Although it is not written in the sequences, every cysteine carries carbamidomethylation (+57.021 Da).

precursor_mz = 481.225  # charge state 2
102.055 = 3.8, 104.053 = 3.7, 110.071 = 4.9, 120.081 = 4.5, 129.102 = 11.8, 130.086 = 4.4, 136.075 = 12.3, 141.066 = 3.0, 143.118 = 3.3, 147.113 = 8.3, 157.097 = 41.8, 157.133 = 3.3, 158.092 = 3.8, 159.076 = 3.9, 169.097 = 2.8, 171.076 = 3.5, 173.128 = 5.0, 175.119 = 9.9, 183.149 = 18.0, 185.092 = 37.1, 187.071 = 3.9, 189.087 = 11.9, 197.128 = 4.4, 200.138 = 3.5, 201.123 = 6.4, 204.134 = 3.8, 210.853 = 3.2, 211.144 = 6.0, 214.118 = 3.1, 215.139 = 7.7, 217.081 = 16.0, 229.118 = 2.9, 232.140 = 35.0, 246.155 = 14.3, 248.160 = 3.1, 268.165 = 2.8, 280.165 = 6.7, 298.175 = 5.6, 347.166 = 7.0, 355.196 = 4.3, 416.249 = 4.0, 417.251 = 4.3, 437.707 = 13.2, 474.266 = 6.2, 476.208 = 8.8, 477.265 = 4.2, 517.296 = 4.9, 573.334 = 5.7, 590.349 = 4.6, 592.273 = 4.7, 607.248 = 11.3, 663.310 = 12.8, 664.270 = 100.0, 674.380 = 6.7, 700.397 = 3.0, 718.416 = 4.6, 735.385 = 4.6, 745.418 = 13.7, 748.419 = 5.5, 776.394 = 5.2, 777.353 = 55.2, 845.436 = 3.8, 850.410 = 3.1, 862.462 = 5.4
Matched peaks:
- imm E, 102.055
- imm M, 104.053
- a2+, 157.097
- y1-NH3+, 158.092
- y1+, 175.119
- int PL-CO, 183.149
- b2+, 185.092
- int PL, 211.144
- y2+, 232.140
- int PLG, 268.165
- b3-H2O+, 280.165
- b3+, 298.175
- y3+, 347.166
- b4+, 355.196
- y8++, 437.707
- y4+, 476.208
- y5+, 607.248
- y6+, 664.270
- y7+, 777.353
Ranked matches:
  SPLGMEDGR [99%]
Formula: C38H64N12O15S
Matched intensity: 59%
Bond coverage: 8 of 8
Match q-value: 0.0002
Neutral mass: 960.435 Da
Order taken from the database: none

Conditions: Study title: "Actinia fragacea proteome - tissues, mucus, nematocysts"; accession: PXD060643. The origin of the sample is Actinia fragacea. Digested with trypsin. These spectra were measured on Q Exactive HF.